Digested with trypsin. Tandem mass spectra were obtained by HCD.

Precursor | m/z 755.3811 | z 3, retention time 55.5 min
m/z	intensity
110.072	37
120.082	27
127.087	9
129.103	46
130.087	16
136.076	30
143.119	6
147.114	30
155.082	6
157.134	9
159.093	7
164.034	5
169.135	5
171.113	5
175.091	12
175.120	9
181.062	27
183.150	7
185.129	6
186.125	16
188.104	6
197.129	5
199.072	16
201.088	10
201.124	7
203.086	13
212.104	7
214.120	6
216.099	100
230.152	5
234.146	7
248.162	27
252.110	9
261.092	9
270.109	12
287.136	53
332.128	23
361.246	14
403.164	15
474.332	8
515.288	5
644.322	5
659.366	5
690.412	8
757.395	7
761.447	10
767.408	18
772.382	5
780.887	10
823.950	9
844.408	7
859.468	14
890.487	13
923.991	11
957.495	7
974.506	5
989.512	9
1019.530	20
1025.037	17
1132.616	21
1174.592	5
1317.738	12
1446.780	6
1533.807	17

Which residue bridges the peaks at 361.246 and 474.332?
The two peaks differ by 113.086; this matches leucine or isoleucine (L/I), residue mass 113.084.

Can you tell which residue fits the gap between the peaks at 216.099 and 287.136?
With a residue mass of 71.037, alanine (A) matches the gap of 71.037.

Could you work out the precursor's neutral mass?
The neutral mass is 2263.121 Da, from (m/z − 1.00728) × 3.

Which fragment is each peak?
216.099 is b2; 287.136 is b3; 129.103 is y1-H2O; 147.114 is y1; 248.162 is y2; 332.128 is int(AME); 1132.616 is y10; 1019.530 is y9; 767.408 is y14 2+; 1533.807 is y14; 1025.037 is y19 2+; 186.125 is int(GK); 130.087 is y1-NH3; 199.072 is b2-NH3; 403.164 is int(AMEA); 361.246 is y3; 859.468 is y16 2+; 890.487 is y8; 203.086 is int(AM); 270.109 is b3-NH3; 1317.738 is y12; 175.091 is int(AM-CO); 923.991 is y17 2+; 761.447 is y7; 201.088 is int(EA); 989.512 is y18 2+; 823.950 is y15 2+; 157.134 is int(AI-CO); 261.092 is int(ME); 474.332 is y4; 690.412 is y6; 201.124 is int(IS); 185.129 is int(AI); 188.104 is a2; 1446.780 is y13; 659.366 is y12 2+; 230.152 is y2-H2O

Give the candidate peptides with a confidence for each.
SQAMEAISEGKLEEASELLTK
Confidence in the match: high, 99%